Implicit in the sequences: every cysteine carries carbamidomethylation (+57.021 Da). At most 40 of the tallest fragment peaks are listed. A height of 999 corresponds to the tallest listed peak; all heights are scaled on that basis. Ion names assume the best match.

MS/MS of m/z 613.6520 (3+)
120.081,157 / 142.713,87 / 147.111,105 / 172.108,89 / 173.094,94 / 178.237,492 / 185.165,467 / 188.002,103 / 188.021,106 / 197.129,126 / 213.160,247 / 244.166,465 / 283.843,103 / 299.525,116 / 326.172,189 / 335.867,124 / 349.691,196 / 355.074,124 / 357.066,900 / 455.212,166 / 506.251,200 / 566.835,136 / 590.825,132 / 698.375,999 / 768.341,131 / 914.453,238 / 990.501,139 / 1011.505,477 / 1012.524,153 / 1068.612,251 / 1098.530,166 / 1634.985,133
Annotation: 147.111: y1 +K, 244.166: y2 +P, 698.375: y6, 349.691: y6^2, 914.453: y8 +SE, 1011.505: y9 +P, 506.251: y9^2, 1098.530: y10 +S, 213.160: b2 +VL, 1012.524: b10, 185.165: a2, 173.094: internal-TA, 326.172: internal-PEV, 455.212: internal-EPEV
Sequences that fit: {"VLVETAQSPSEPEVEPK": "99%"}
Modified residues: none; Molecular formula: C80H131N19O30; Matched intensity: 55%; Bonds covered: 8 of 16; Protein match: Nesprin-1-like isoform X1 (LOC113497210, A0A7E5VVT2); Protein positions: 13445-13461; Species: Trichoplusia ni; Observed mass: 1837.934 Da; Stretches of unproven order: V1-L2, V3-Q7, P12-E15

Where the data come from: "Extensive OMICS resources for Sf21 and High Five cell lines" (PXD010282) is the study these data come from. Species listed for the study: Spodoptera frugiperda and Trichoplusia ni. Sample conditions: strain: High Five; material: cells; extract: tryptic peptides, high pH reversed-phase prefractionated; method: MaxQuant Andromeda peak list, HCD FTMS. Proteins were digested with trypsin. The peak lists were processed by MaxQuant, which moves fragments of known charge to their 1+ m/z.